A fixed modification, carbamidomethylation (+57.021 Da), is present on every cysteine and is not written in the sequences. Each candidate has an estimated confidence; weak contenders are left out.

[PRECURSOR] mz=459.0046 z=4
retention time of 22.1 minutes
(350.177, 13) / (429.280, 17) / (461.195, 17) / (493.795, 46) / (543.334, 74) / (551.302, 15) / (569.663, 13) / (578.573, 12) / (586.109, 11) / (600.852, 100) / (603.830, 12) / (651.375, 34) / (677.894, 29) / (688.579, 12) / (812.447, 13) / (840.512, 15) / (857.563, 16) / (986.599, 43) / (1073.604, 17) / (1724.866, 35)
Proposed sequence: FQGQATDVEIARKEIK - probable, 90%
Elemental formula: C80H133N23O26
Calculated monoisotopic mass: 1831.9792 Da
Precursor error: +5.5 ppm
Intensity explained: 66%
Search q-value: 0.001
Protein: ATP-dependent Clp protease proteolytic subunit-related protein 4, chloroplastic (CLPR4, Q8LB10)
Location: 223-238
Taxon: Arabidopsis thaliana
Neutral mass: 1831.989 Da
Fragment matches:
y7++	429.280
y8++	493.795
y9++	543.334
y10++	600.852
y11++	651.375
y12-H2O++	677.894
y7+	857.563
y8+	986.599

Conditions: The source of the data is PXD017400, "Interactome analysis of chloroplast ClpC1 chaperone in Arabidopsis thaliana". The specimen is from Arabidopsis thaliana. Conditions of this sample: material: rosette leaf, StrepTactin affinity eluate. Cleavage enzyme: trypsin. The instrument was Q Exactive.